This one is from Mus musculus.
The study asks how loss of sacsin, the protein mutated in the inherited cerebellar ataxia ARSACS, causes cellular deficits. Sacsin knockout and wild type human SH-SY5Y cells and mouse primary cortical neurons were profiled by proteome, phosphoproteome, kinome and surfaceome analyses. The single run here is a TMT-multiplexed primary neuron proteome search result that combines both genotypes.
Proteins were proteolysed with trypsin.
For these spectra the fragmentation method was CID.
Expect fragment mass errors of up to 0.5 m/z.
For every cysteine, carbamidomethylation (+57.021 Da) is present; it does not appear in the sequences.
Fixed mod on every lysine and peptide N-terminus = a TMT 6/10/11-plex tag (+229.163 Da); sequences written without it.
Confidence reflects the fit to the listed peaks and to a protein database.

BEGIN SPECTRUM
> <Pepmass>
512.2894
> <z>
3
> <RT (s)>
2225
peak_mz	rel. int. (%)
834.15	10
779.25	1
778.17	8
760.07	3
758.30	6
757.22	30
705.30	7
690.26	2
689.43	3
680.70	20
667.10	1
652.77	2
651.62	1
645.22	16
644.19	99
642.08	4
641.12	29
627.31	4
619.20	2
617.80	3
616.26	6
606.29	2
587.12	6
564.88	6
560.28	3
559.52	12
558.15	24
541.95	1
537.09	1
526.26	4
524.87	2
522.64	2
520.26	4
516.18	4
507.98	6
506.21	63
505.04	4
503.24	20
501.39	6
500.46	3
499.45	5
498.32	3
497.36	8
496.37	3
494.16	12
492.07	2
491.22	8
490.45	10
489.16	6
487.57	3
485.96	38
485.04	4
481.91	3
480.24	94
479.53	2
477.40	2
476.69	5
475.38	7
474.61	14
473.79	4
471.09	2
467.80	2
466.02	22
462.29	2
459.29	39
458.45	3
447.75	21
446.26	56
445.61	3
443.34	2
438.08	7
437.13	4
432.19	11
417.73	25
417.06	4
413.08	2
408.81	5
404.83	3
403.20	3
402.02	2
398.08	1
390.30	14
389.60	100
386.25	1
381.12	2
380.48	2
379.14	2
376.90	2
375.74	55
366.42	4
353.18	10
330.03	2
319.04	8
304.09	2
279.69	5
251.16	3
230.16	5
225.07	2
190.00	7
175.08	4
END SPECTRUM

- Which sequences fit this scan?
    APQDHIGAVLER | 99%

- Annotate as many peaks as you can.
  y1 = 175.08 | y2 = 304.09 | b5^2 = 389.60 | y3 = 417.06 | b6^2 = 446.26 | y8^2 = 447.75 | b7^2 = 474.61 | precursor-H2O^3 = 506.21 | y4 = 516.18 | b3 = 526.26 | b9^2 = 559.52 | y5 = 587.12 | b4 = 641.12 | b4 isotope = 642.08 | y6 = 644.19 | y6 isotope = 645.22 | b11^2 = 680.70 | y7 = 757.22 | y7 isotope = 758.30 | b5 = 778.17 | b5 isotope = 779.25

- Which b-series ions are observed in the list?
  b3, b4, b5, b6, b7, b9 and b11.

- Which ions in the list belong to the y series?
  y1, y2, y3, y4, y5, y6, y7 and y8.

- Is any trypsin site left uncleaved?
  No missed cleavages.